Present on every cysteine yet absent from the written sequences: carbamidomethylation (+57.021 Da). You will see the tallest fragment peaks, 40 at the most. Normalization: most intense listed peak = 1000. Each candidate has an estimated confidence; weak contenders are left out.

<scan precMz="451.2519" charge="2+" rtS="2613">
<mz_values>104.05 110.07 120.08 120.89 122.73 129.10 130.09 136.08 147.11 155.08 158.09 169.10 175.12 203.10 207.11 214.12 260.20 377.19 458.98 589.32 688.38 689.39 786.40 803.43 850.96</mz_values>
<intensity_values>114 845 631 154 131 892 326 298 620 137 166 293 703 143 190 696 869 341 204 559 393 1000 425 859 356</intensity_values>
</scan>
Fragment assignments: 129.10 -> y1-H2O, 130.09 -> y1-NH3, 147.11 -> y1, 214.12 -> b2, 260.20 -> y2, 589.32 -> y5, 688.38 -> y6
Likeliest peptide: VNVEAELK
Conf.: 0.98
Modified residues: none
Elemental formula: C39H68N10O14
Mass error: -2.7 ppm
Intensity explained: 38%
Measured neutral mass: 900.489 Da
Order not fixed by the main ion series: V1-N2, E4-E6

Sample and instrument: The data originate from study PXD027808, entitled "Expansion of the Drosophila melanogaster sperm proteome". Biological source: Drosophila melanogaster. Experimental condition: strain: w1118; material: sperm from seminal vesicles; time: 7 days old; medium: cornmeal medium. Peptides were produced with trypsin as the protease. The peptides were measured on Q Exactive.